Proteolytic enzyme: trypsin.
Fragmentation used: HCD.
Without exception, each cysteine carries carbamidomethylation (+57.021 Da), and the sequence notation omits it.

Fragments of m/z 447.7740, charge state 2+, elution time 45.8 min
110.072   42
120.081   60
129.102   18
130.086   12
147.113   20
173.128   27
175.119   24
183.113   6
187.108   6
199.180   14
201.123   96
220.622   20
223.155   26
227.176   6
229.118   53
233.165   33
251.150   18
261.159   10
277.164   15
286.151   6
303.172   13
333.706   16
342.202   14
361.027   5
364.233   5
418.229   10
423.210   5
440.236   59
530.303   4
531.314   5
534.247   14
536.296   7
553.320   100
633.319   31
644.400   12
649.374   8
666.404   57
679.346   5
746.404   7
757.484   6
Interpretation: HIIIDGVK
Assignment confidence: 0.99
Close rivals: n/a
Elemental formula: C41H71N11O11 | Precursor error: -0.0 ppm | Explained intensity: 20% | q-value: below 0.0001 | Measured neutral mass: 893.533 Da | Residues the ladder does not order: D5-G6
Fragment ions: y1 147.113, y4 418.229, y5 531.314, y6 644.400, y7 757.484, b2 251.150, b3 364.233, b6 649.374, y1-H2O 129.102, y1-NH3 130.086, a2 223.155, imm(H) 110.072